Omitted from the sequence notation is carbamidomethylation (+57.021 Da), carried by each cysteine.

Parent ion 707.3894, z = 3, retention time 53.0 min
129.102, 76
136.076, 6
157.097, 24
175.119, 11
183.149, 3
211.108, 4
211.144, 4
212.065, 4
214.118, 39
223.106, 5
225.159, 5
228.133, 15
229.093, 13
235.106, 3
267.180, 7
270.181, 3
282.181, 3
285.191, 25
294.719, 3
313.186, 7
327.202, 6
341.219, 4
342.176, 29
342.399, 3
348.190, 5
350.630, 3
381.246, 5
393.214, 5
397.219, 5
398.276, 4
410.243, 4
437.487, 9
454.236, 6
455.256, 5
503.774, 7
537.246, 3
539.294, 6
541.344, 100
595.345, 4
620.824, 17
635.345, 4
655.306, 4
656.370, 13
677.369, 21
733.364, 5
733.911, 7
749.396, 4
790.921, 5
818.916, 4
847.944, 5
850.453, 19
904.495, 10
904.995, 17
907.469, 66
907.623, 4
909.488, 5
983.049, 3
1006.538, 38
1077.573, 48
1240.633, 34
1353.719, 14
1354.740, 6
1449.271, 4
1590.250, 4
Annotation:
175.12: y1 +R
541.34: y5
656.37: y6 +D
397.22: y7^2+ +H
850.45: y8 +G
907.47: y9 +G
454.24: y9^2+
1006.54: y10 +V
503.77: y10^2+
1077.57: y11 +A
539.29: y11^2+
1240.63: y12 +Y
620.82: y12^2+
1353.72: y13 +L
677.37: y13^2+
733.91: y14^2+ +L
790.92: y15^2+ +N
847.94: y16^2+ +N
904.50: y17^2+ +L
157.10: b2 +GV
214.12: b3 +G
313.19: b4 +V
818.92: b17^2+
129.10: a2
285.19: a4
183.15: int PL-CO
211.14: int PL
228.13: int LN
229.09: int NN
235.11: int YA
270.18: int GVL
327.20: int VLN
341.22: int NLL
342.18: int LNN
348.19: int LYA
455.26: int LNNL
136.08: immonium Y
905.00: y17^2+ isotope
Putative IDs: {"GVGVLNNLLYAVGGHDGPLVR": "confident"}
Mods: none
Calculated monoisotopic mass: 2119.1538 Da
Error: -3.5 ppm
Cleavages seen: 17 of 20
Taxon: Homo sapiens
Neutral mass: 2119.146 Da
Residues whose order the peaks leave open: G1-V2, P18-V20

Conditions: The sample material stems from Homo sapiens. These are HCD spectra.